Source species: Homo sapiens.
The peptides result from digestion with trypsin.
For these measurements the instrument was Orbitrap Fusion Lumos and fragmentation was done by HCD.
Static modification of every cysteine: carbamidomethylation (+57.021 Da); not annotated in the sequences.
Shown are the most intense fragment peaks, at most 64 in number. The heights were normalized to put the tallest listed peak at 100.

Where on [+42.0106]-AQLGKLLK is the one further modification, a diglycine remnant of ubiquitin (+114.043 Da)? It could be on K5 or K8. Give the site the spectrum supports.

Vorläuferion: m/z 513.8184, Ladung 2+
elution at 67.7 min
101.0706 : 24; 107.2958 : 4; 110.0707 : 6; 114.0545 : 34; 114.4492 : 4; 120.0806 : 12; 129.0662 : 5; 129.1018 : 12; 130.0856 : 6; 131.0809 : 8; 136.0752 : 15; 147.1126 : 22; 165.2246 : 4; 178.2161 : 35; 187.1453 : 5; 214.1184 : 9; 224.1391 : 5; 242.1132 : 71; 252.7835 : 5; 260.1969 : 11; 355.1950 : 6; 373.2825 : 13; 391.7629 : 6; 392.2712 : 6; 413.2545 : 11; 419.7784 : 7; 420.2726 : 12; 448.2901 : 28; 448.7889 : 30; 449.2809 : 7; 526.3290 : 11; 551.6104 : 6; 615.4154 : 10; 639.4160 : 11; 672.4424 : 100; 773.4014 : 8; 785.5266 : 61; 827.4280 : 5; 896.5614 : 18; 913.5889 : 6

ion(s): y1 at 147.1126, y2 at 260.1969 and y3 at 373.2825 | fits: K5 | does not fit: K8. Site = K5; peptide = [+42.0106]-AQLGK[+114.0429]LLK.

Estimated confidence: 99%
Marked peaks:
- imm. Q, 101.0706
- b1, 114.0545
- y1-H2O, 129.1018
- y1-NH3, 130.0856
- y1, 147.1126
- a2, 214.1184
- b2, 242.1132
- y2, 260.1969
- b3, 355.1950
- y3, 373.2825
- y7-NH3²⁺, 448.7889
- y4, 615.4154
- y5, 672.4424
- y6, 785.5266
- y7-NH3, 896.5614
- y7, 913.5889